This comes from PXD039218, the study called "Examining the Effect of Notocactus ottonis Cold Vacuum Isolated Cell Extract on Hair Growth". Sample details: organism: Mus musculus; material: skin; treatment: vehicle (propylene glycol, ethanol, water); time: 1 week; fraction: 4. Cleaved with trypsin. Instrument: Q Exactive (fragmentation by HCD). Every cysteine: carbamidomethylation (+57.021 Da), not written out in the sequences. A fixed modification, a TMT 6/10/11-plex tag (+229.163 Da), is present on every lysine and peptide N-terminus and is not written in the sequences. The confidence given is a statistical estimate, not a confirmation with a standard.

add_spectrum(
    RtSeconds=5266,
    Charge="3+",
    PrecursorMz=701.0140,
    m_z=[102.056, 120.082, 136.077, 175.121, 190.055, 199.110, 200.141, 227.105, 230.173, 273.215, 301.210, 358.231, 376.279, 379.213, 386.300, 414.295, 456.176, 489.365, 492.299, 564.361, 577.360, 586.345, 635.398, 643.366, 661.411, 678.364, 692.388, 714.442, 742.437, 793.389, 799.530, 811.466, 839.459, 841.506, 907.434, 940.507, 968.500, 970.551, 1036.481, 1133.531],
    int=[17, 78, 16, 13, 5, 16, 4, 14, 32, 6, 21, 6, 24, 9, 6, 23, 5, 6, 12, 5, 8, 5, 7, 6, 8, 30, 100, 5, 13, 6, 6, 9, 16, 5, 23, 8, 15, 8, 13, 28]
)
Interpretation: ALYDFEPENDGELGFR (secure, 99%)
Modifications: only the fixed ones | Monoisotopic mass: 2100.0003 Da | Precursor mass error: +9.5 ppm | Intensity explained: 82% | Bond coverage: 13 of 15 | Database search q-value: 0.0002 | Protein: Endophilin-A2 (Sh3gl1, Q62419) | Location: 313-328 | Measured neutral mass: 2100.020 Da | Residues whose order the peaks leave open: G11-E12, G14-F15
Peak identities:
- 175.121: y1 +R
- 379.213: y3 +GF
- 492.299: y4 +L
- 678.364: y6 +GE
- 793.389: y7 +D
- 907.434: y8 +N
- 1036.481: y9 +E
- 1133.531: y10 +P
- 301.210: b1 +A
- 414.295: b2 +L
- 577.360: b3 +Y
- 692.388: b4 +D
- 839.459: b5 +F
- 968.500: b6 +E
- 273.215: a1
- 386.300: a2
- 811.466: a5
- 940.507: a6
- 199.110: int EP-CO
- 227.105: int EP
- 456.176: int PEND
- 102.056: imm E
- 120.082: imm F
- 136.077: imm Y
- 230.173: whole tag